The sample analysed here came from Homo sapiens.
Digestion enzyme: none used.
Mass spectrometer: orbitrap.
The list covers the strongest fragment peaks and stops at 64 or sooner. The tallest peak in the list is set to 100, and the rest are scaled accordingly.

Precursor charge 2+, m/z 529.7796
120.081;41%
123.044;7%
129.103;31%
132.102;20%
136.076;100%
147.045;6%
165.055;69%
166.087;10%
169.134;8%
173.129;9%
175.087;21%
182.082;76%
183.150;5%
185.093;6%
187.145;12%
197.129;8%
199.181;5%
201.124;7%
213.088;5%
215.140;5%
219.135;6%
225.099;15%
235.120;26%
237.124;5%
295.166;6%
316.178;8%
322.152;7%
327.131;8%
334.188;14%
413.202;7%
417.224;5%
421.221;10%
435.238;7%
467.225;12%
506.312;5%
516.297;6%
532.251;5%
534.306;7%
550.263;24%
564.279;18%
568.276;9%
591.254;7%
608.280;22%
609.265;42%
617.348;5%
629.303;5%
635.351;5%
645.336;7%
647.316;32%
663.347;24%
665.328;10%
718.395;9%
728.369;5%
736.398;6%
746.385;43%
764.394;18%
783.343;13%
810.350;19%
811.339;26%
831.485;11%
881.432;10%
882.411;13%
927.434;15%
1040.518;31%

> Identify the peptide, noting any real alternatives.
VPHSLETLY - 99%

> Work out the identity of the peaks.
y(1) (182.08); y(2) (295.17); b(2) (197.13); b(3) (334.19); b(4) (421.22); b(5) (534.31); b(6) (663.35); b(7) (764.39); b(3)-H2O (316.18); b(5)-H2O (516.30); b(6)-H2O (645.34); b(7)-H2O (746.39); a(2) (169.13); a(5) (506.31); a(6) (635.35); a(7) (736.40); internal PHS (322.15); internal PHSL (435.24); internal HSLE (467.23); internal PHSLE (564.28); internal PHSLET (665.33); Y immonium (136.08)